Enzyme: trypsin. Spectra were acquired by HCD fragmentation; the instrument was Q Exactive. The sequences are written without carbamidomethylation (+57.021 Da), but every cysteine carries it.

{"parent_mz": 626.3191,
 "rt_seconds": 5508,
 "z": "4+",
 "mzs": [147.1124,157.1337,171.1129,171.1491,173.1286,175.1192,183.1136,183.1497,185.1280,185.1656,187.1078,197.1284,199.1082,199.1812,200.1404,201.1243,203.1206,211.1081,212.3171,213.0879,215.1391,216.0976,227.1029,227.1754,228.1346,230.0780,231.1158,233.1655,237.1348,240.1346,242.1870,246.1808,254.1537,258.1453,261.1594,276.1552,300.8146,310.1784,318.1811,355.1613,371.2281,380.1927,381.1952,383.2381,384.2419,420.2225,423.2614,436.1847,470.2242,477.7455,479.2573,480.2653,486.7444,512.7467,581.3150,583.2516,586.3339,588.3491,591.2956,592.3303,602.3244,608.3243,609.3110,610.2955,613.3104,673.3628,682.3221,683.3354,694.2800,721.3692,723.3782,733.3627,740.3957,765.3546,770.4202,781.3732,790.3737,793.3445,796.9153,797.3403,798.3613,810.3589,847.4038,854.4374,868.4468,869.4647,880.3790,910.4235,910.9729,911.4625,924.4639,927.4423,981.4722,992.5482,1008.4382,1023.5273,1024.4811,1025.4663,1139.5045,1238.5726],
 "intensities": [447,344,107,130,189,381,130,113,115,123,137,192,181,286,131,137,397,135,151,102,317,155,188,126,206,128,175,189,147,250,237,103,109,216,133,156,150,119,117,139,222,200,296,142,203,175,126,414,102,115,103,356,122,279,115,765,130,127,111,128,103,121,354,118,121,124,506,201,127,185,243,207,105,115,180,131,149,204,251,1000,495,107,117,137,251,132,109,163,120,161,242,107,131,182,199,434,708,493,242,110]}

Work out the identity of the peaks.
m/z 147.1124: y1+
m/z 242.1870: b2+
m/z 258.1453: y2-H2O+
m/z 276.1552: y2+
m/z 371.2281: b3+
m/z 380.1927: int ELH
m/z 436.1847: y3+
m/z 479.2573: int ELHV
m/z 512.7467: y8++
m/z 583.2516: y4+
m/z 682.3221: y5+
m/z 796.9153: b14++
m/z 797.3403: y6+
m/z 910.4235: y7+
m/z 910.9729: b16++
m/z 1024.4811: y8+
m/z 1139.5045: y9+
m/z 1238.5726: y10+

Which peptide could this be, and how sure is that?
LKELSEKGELHVDNIDVFCEK (prob. 0.99)
Likely interfering peptide: DSGRDYVSQFESSTLGK [z=3] - y6+ 592.3303, b6+ 694.2800, y7+ 721.3692, b7+ 793.3445, b8+ 880.3790, b9+ 1008.4382